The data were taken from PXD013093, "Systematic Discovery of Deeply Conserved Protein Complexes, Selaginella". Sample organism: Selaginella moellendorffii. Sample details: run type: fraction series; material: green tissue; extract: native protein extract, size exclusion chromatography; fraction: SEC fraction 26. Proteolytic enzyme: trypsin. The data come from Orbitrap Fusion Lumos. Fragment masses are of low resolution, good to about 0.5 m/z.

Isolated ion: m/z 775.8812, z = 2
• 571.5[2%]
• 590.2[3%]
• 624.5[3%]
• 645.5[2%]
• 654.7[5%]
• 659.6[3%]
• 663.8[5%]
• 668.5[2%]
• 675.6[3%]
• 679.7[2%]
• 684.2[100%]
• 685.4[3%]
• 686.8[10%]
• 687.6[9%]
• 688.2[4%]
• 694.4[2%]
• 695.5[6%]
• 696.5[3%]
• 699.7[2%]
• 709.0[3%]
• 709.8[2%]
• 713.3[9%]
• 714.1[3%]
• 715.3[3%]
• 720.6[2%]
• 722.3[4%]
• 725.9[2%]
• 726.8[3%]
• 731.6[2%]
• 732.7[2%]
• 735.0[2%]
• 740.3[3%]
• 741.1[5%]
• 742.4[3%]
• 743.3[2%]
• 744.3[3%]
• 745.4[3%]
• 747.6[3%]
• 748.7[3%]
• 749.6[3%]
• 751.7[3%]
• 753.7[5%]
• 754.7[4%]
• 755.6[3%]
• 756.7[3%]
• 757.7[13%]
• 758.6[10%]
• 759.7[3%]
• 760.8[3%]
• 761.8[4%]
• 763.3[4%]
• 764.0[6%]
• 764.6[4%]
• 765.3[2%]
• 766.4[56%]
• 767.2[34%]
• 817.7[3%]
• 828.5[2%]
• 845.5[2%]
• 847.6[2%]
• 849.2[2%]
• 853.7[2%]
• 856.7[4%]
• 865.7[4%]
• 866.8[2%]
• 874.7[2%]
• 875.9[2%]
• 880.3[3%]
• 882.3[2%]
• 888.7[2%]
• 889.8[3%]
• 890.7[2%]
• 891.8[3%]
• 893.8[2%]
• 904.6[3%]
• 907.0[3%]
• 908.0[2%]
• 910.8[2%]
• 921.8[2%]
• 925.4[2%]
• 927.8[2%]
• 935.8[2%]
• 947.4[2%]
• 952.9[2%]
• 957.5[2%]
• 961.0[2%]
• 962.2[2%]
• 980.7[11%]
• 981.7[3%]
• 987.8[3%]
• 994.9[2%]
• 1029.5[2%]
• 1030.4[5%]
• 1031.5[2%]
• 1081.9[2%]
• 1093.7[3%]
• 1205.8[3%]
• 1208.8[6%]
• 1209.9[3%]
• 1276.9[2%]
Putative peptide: VSGVDIDVAAM[+15.9949]MAQK
Assignment confidence: 55%
Other candidates: VSGVDIDVAAMM[+15.9949]AQK, probability 45%
Observed mass: 1549.748 Da
Peak assignments for the leading candidate:
* 766.4 = y7
* 757.7 = a8
* 980.7 = y9
* 686.8 = b7
* 695.5 = y6
* 1208.8 = y11
* 856.7 = b9
* 865.7 = y8
* 696.5 = y6 isotope
* 1093.7 = y10
* 981.7 = y9 isotope
* 624.5 = y5
* 1205.8 = b12
* 1209.9 = y11 isotope
* 571.5 = b6
* 866.8 = y8 isotope
* 1276.9 = b13
* 668.5 = b7-18